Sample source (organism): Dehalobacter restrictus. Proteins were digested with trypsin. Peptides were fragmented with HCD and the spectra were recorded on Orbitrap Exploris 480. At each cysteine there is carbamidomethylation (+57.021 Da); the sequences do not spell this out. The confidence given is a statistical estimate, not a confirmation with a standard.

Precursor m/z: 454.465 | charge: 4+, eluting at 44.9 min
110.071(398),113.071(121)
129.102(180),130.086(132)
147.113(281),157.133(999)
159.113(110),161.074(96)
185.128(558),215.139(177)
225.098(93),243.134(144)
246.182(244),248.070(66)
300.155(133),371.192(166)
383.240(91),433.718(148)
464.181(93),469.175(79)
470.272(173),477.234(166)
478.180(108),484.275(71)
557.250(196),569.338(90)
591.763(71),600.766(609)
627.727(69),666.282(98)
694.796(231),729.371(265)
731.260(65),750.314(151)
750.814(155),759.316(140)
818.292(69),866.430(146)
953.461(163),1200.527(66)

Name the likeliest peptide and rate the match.
IAIEGMSCSHCVSHVK
Assignment confidence: confident

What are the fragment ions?
157.133 is a2, 600.766 is y10++, 185.128 is b2, 110.071 is Imm-H, 147.113 is y1, 729.371 is y6, 246.182 is y2, 694.796 is y12++, 557.250 is y9++, 129.102 is y1-H2O, 215.139 is int(IE-CO), 470.272 is y4, 477.234 is y8++, 371.192 is int(AIEG), 953.461 is y8, 750.814 is y13-H2O++ M+1, 750.314 is y13-H2O++, 433.718 is y7++, 866.430 is y7, 243.134 is int(IE), 759.316 is y13++, 300.155 is int(IEG), 130.086 is y1-NH3, 666.282 is y11++, 225.098 is int(SH), 383.240 is y3, 569.338 is y5, 484.275 is b5, 591.763 is y10-H2O++, 248.070 is int(SC), 1200.527 is y10